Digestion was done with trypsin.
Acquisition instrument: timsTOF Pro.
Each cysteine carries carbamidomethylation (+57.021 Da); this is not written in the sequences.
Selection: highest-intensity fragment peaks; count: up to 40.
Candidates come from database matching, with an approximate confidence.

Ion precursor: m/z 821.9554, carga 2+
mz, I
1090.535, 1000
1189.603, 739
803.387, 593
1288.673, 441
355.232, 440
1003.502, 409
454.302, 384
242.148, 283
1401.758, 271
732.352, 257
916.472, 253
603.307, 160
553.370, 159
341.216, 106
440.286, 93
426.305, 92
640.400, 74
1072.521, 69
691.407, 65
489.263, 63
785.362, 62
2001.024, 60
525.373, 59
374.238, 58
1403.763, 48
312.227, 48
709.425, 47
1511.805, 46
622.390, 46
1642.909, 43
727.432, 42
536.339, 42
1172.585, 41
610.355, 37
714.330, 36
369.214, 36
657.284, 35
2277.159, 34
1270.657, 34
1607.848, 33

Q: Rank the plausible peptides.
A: LQIVVSSIAENDNLK
How sure: high, 99%
Runners-up: none in contention

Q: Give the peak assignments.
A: 1090.535 -> y10 | 1189.603 -> y11 | 803.387 -> y7 | 1288.673 -> y12 | 355.232 -> b3 | 1003.502 -> y9 | 454.302 -> b4 | 242.148 -> b2 | 1401.758 -> y13 | 732.352 -> y6 | 916.472 -> y8 | 603.307 -> y5 | 553.370 -> b5 | 341.216 -> int QIV | 440.286 -> int QIVV | 426.305 -> a4 | 640.400 -> b6 | 1072.521 -> y10-H2O | 489.263 -> y4 | 525.373 -> a5 | 374.238 -> y3 | 312.227 -> int IVV | 709.425 -> b7-H2O | 1511.805 -> y14-H2O | 622.390 -> b6-H2O | 727.432 -> b7 | 536.339 -> b5-NH3 | 1172.585 -> y11-NH3 | 1270.657 -> y12-H2O

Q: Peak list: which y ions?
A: y3, y4, y5, y6, y7, y8, y9, y10, y11, y12 and y13.